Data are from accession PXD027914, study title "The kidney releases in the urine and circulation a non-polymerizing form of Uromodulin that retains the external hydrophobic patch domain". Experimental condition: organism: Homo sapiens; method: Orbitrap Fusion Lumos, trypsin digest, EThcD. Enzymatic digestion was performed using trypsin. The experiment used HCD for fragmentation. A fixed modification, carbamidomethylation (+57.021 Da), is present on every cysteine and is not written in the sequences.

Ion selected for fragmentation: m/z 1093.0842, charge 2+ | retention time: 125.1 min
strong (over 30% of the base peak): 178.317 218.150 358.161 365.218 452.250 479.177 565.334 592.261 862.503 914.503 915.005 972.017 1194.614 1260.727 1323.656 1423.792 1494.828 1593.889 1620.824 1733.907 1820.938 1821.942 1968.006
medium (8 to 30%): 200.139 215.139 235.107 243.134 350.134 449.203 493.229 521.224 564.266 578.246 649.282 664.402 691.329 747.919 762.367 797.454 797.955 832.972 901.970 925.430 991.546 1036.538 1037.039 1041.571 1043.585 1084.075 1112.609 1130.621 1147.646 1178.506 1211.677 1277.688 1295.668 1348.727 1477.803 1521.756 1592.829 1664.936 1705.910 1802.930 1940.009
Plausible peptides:
1. IEDYAVAYLREPTVLSFAK (99%)
Chemical formula: C102H157N23O30; Theoretical neutral mass: 2184.1467 Da; Error: +3.3 ppm; Share of listed intensity explained: 91%; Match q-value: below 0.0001; Order not fixed by the main ion series: P12-T13, A18-K19
Ion assignments:
  1494.828 y13
  452.250 y4
  915.005 y16 2+ 13C
  914.503 y16 2+
  218.150 y2
  1733.907 b15
  565.334 y5
  365.218 y3
  1323.656 b11
  358.161 b3
  1620.824 b14
  1423.792 y12
  1821.942 b16 13C
  592.261 b5
  479.177 int. EDYA
  862.503 y8
  1820.938 b16
  1260.727 y11
  1593.889 y14
  1968.006 b17
  972.017 y17 2+
  1194.614 b10
  691.329 b6
  1147.646 y10
  1084.075 parent-H2O 2+
  1664.936 y15
  1592.829 a14
  762.367 b7
  243.134 b2
  1130.621 y10-NH3
  1940.009 a17
  1521.756 b13
  493.229 a4
  1705.910 a15
  350.134 int. DYA
  832.972 y15 2+
  1037.039 y18 2+ 13C
  1802.930 b16-H2O
  215.139 a2
  1295.668 a11
  991.546 y9
  797.955 y14 2+ 13C
  564.266 a5
  664.402 y6
  1477.803 y13-NH3
  235.107 int. YA
  747.919 y13 2+
  521.224 b4
  797.454 y14 2+
  925.430 b8
  449.203 int. DYAV
  200.139 y2-H2O
  1036.538 y18 2+
  901.970 b16-H2O 2+